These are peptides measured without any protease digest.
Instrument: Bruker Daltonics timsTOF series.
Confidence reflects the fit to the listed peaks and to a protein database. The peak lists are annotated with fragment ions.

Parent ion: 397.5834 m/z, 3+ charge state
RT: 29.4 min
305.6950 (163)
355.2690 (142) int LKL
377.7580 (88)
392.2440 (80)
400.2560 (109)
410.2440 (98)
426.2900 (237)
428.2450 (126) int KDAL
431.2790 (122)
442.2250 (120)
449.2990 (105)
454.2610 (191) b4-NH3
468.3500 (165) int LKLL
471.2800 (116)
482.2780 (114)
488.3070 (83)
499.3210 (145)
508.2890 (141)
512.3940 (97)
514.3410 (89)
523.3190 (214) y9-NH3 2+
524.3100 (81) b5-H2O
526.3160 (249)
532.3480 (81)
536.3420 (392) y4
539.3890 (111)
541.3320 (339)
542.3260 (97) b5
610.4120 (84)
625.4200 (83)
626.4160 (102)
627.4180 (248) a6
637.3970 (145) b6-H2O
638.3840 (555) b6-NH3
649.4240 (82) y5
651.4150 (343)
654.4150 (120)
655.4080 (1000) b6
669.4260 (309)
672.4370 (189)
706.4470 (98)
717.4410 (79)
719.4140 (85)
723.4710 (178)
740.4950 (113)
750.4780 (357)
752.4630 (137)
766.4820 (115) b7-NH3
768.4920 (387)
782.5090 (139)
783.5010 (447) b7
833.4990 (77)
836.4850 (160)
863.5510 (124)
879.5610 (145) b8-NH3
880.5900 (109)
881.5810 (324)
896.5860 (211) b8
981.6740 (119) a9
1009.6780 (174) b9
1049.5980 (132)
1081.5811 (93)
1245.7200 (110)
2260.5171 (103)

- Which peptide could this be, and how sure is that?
  - KVKDALKLLY	99%

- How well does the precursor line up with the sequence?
  The theoretical m/z is 397.5884, which gives an error of -12.6 ppm.

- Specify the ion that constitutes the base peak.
  The identity of the m/z 655.4080 peak is b6: the first 6 residues (KVKDAL), charge 1+.

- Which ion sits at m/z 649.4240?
  The peak at m/z 649.4240 comes from y5, that is, the last 5 residues (LKLLY), charge 1+.